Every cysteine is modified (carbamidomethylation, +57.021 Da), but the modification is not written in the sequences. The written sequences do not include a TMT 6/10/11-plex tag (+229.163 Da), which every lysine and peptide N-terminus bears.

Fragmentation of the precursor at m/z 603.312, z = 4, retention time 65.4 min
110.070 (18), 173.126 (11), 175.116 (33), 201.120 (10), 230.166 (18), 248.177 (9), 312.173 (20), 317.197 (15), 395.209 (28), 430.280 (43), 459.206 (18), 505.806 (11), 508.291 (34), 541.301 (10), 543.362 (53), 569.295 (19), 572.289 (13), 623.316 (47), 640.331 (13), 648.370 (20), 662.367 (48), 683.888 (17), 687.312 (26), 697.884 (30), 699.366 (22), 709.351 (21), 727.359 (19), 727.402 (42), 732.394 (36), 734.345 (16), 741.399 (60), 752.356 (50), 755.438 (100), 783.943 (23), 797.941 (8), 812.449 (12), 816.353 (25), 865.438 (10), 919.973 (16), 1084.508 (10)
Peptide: SLLPDVRPSEASLEDIM[Oxidation]HR
ID confidence: 99%
Molecular formula: C100[13C]4H173N28[15N]O34S
Matched intensity: 76%
Bonds covered: 14 of 18
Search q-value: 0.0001
Protein: Intermembrane lipid transfer protein VPS13A (Vps13a, Q5H8C4)
Order not shown by the fragments: P4-D5, V6-R7, P8-E10
Matched peaks: 110.070: H immonium | 173.126: internal SL-CO | 175.116: y1+ | 201.120: internal SL | 230.166: cleaved tag | 312.173: y2+ | 317.197: b1+ | 395.209: y3-CH4SO+ | 430.280: b2+ | 459.206: y3+ | 505.806: b7++ | 508.291: y4-CH4SO+ | 543.362: b3+ | 572.289: y4+ | 623.316: y5-CH4SO+ | 662.367: b10++ | 687.312: y5+ | 697.884: b11++ | 732.394: b12-H2O++ | 741.399: b12++ | 752.356: y6-CH4SO+ | 755.438: b5+ | 797.941: b13++ | 816.353: y6+ | 865.438: y7-CH4SO+ | 919.973: b15++

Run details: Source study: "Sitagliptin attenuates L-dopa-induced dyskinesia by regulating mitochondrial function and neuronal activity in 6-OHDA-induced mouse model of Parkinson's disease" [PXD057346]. Sampled organism(s): Mus musculus. Conditions of this sample: run type: fraction series; material: striatum; mixed conditions: vehicle + L-dopa and sitagliptin + L-dopa; fraction: fraction 01. The protein sample was treated with trypsin for digestion. Fragmentation by HCD; spectra measured on Orbitrap Exploris 240.